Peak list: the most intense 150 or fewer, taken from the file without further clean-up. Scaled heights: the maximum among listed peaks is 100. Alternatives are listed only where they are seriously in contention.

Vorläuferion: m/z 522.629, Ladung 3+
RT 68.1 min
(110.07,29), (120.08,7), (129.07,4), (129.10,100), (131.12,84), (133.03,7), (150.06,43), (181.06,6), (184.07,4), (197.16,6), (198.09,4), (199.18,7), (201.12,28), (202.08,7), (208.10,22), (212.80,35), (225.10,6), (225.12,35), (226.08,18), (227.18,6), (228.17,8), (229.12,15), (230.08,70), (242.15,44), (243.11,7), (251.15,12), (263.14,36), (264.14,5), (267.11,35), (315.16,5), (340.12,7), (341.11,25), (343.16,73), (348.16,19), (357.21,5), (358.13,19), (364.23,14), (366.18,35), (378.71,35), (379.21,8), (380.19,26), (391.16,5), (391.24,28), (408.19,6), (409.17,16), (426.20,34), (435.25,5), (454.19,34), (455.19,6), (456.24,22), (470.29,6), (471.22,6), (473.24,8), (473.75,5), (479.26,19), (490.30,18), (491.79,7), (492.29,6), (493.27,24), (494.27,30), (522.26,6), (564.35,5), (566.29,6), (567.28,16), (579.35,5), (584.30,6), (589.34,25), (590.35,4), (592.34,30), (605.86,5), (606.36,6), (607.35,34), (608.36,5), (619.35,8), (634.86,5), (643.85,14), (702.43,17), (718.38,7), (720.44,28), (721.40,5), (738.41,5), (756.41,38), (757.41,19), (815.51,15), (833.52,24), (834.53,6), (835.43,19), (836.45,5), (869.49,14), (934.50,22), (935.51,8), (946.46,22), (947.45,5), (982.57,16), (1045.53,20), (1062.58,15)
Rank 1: IQNDILIHEVKLM
Confidence in the match: firm, 99%
Modifications: none | Formula: C70H120N18O20S | Matched intensity: 45% | Cleavages seen: 10 of 12 | Taxon: Dreissena polymorpha | Observed mass: 1564.865 Da | Residues whose order the peaks leave open: I1-Q2, N3-D4
Marked peaks:
int(NDI)	343.16
b2+	242.15
y1+	150.06
y6+	756.41
y2+	263.14
y6++	378.71
b2-NH3+	225.12
int(HEV)	366.18
b4-NH3+	454.19
int(HEVK)	494.27
Imm-H	110.07
y3+	391.24
int(IHE)	380.19
int(LIHE)	493.27
int(NDIL)	456.24
int(QND)	358.13
y6+ iso1	757.41
int(IHEV)	479.26
int(HEV-H2O)	348.16
y4+	490.30
y8+	982.57
b5-NH3+	567.28
int(LIH)	364.23
b11-NH3++	643.85
y7+	869.49
y6++ iso1	379.21
y5+	619.35
y8++	491.79
y12-NH3++	718.38
b5+	584.30
b4+	471.22
int(EVKL)	470.29
b5-H2O+	566.29
y8++ iso1	492.29
y7++	435.25
y2+ iso1	264.14
int(EVK)	357.21

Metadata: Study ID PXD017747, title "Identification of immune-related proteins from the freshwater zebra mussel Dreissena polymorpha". Sample: Dreissena polymorpha. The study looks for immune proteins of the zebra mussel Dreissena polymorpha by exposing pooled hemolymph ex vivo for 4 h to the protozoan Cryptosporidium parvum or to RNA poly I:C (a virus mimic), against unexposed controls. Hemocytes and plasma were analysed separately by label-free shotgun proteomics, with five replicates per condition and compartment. The digest was prepared with trypsin. Source instrument: Q Exactive HF.